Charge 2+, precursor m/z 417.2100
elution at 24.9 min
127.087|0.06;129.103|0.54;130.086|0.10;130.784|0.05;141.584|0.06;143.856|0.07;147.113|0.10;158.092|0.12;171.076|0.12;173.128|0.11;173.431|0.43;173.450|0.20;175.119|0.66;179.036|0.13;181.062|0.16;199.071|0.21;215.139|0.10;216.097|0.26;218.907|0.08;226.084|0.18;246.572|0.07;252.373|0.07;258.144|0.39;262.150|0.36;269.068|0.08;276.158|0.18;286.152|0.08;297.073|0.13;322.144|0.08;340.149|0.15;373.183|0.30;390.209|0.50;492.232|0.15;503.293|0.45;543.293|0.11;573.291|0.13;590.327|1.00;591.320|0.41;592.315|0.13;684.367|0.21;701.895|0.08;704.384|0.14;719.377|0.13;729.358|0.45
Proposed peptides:
- NESIQSR [99%]
Mods: none
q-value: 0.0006
Precursor neutral mass: 832.405 Da
Order not shown by the fragments: N1-E2
Annotated peaks:
175.119	y1
262.150	y2
390.209	y3
503.293	y4
590.327	y5
158.092	y1-NH3
373.183	y3-NH3
226.084	b2-H2O
216.097	a2

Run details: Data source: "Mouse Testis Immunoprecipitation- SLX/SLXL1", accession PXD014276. The specimen is from Mus musculus. Proteins were subjected to digestion with trypsin. Which fragmentation method? HCD.